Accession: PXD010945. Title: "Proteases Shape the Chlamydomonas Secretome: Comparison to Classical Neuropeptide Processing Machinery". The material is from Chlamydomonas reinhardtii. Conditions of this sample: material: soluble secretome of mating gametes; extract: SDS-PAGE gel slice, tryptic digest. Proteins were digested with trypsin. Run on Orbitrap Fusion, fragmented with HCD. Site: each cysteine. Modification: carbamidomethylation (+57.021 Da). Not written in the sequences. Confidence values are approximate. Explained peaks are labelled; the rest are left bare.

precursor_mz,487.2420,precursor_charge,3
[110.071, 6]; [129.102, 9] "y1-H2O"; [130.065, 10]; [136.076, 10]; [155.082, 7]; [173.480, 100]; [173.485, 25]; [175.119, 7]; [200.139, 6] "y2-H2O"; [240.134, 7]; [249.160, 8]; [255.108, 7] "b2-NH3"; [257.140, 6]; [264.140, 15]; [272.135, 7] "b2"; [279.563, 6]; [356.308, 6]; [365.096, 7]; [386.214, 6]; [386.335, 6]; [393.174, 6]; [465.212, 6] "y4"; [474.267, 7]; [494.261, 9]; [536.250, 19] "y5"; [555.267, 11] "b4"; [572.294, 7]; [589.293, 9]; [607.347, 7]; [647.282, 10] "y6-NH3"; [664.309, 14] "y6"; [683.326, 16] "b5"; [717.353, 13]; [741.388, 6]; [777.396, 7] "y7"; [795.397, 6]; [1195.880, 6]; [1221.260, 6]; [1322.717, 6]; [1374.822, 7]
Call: DRPWQIQACSAK - 99%
Mods: only the fixed ones
Elemental formula: C62H98N20O19S
Calculated monoisotopic mass: 1458.7038 Da
Error: +0.3 ppm
Matched intensity: 26%
Bonds covered: 6 of 11
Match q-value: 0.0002
Organism: Chlamydomonas reinhardtii
Order not shown by the fragments: D1-R2, P3-W4, C9-K12